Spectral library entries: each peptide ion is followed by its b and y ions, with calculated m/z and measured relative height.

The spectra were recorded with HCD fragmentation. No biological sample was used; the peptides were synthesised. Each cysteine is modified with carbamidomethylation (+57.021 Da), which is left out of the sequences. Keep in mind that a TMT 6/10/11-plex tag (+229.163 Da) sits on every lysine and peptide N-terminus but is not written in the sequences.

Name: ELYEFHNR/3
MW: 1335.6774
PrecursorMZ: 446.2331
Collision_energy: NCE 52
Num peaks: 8
175.119 19 y1
213.614 7 y3 2+
289.162 14 y2
359.213 100 b1
426.221 8 y3
472.297 26 b2
573.289 2 y4
635.360 3 b3

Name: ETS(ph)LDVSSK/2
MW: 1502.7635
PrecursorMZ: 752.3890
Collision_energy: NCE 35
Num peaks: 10
359.213 79 b1
376.276 43 y1
460.260 34 b2
463.308 39 y2
550.340 56 y3
649.408 100 y4
764.435 34 y5
855.370 15 b5
877.519 25 y6
954.438 7 b6

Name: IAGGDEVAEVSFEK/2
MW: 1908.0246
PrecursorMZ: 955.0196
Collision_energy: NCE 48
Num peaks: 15
343.254 100 b1
376.276 43 y1
414.291 43 b2
471.313 18 b3
505.318 13 y2
528.334 11 b4
643.361 78 b5
652.387 6 y3
739.419 8 y4
772.404 52 b6
838.487 3 y5
871.472 17 b7
942.509 9 b8
1038.567 2 y7
1071.552 6 b9

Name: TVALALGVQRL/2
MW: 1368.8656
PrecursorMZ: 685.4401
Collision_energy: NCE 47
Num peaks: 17
132.102 5 y1
288.203 16 y2
331.218 100 b1
416.262 8 y3
430.286 59 b2
501.323 95 b3
515.330 2 y4
572.352 15 y5
614.407 71 b4
685.436 76 y6
756.473 14 y7
798.529 13 b6
855.550 22 b7
869.557 5 y8
940.594 8 y9
954.619 2 b8
1039.662 6 y10

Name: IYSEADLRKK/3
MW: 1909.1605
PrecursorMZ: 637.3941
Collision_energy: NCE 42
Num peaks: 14
343.254 28 b1
367.270 3 y2 2+
376.276 32 y1
501.863 100 y4 2+
506.318 12 b2
593.350 7 b3
594.895 6 y6 2+
702.932 6 y8 2+
722.392 9 b4
733.534 4 y2
784.464 14 y9 2+
793.429 5 b5
908.456 37 b6
1002.719 3 y4

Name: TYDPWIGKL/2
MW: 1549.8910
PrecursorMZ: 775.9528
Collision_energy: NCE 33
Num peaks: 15
331.218 10 b1
489.360 3 y2
494.281 7 b2
546.381 19 y3
609.308 100 b3
659.465 8 y4
706.361 1 b4
710.405 11 b8 2+
845.545 2 y5
892.440 4 b5
942.597 61 y6
1005.524 5 b6
1057.624 4 y7
1062.546 1 b7
1220.688 3 y8

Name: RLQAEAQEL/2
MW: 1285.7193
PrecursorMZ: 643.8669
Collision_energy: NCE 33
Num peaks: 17
132.102 8 y1
261.145 3 y2
349.729 4 b4 2+
386.271 4 b1
389.203 2 y3
414.250 28 b5 2+
449.769 16 b6 2+
460.240 1 y4
499.355 1 b2
513.798 72 b7 2+
578.320 100 b8 2+
627.414 4 b3
698.451 3 b4
827.494 14 b5
898.531 13 b6
1026.589 13 b7
1155.632 3 b8

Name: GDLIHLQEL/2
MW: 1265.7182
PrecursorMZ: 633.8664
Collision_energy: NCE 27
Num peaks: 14
132.102 4 y1
261.145 2 y2
383.226 38 b5 2+
389.203 12 y3
402.219 4 b2
439.768 24 b6 2+
502.287 6 y4
503.798 85 b7 2+
515.303 4 b3
568.319 100 b8 2+
628.387 26 b4
639.346 12 y5
765.446 22 b5
878.530 15 b6

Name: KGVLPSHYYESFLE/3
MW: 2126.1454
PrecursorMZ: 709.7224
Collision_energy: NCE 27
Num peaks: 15
148.060 27 y1
261.145 70 y2
372.263 9 b3 2+
408.213 9 y3
428.805 18 b4 2+
495.245 6 y4
520.847 24 b6 2+
589.377 100 b7 2+
670.908 61 b8 2+
752.440 24 b9 2+
816.961 30 b10 2+
856.602 6 b4
860.477 24 b11 2+
934.011 15 b12 2+
990.553 3 b13 2+